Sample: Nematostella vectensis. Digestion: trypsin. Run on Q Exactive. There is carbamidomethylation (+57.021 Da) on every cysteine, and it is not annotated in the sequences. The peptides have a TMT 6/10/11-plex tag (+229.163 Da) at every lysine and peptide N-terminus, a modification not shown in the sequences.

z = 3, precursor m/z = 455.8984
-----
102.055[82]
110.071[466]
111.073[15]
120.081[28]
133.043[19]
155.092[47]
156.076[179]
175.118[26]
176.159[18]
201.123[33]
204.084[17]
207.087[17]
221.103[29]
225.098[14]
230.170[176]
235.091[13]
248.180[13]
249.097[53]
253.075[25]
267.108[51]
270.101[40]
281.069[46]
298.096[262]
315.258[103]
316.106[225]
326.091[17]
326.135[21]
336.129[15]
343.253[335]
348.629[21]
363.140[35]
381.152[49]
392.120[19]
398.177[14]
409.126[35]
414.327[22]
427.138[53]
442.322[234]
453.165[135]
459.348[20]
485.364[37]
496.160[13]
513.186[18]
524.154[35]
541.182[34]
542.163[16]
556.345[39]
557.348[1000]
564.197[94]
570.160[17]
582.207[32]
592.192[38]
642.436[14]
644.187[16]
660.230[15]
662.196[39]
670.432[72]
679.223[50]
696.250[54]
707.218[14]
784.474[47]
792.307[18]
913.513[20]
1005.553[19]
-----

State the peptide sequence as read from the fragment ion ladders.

The precursor's neutral mass is 1364.673 Da, given m/z 455.8984 and charge 3+.

y ions in order from the C-terminus, measured from water plus a proton (19.018):
y1 156.076: +137.058 = H
y2 316.106: +160.030 = C(+57.02)
y3 453.165: +137.059 = H
y4 582.207: +129.042 = E
y5 696.250: +114.043 = N
From the last y ion to the intact peptide (MH+): 669.43 = a gap, left open

Series: b; read from: N-terminus; start: a proton (1.007):
b1 343.253: +342.246 = L/I with the terminal +229.16
b2 442.322: +99.069 = V
b3 557.348: +115.026 = D
b4 670.432: +113.084 = L/I
b5 784.474: +114.042 = N
b6 913.513: +129.039 = E
Last b -> MH+ - H2O (whole peptide): 434.16 = a gap, left open

Match: IVDINEHCH, calculated mass 1364.671 Da. The ladders do not distinguish L from I.

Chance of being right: 0.99
Annotation: 102.055 [imm. E], 110.071 [imm. H], 111.073 [imm. H M+1], 133.043 [imm. C(cam)], 156.076 [y(1)], 230.170 [tag ion], 249.097 [internal-EH-H2O], 267.108 [internal-EH], 298.096 [y(2)-H2O], 315.258 [a(1)], 316.106 [y(2)], 343.253 [b(1)], 348.629 [y(5)(2+)], 363.140 [internal-NEH-H2O], 381.152 [internal-NEH], 409.126 [internal-EHC-H2O], 414.327 [a(2)], 427.138 [internal-EHC], 442.322 [b(2)], 453.165 [y(3)], 541.182 [internal-NEHC], 557.348 [b(3)], 564.197 [y(4)-H2O], 582.207 [y(4)], 642.436 [a(4)], 670.432 [b(4)], 679.223 [y(5)-NH3], 696.250 [y(5)], 784.474 [b(5)], 792.307 [y(6)-NH3], 913.513 [b(6)]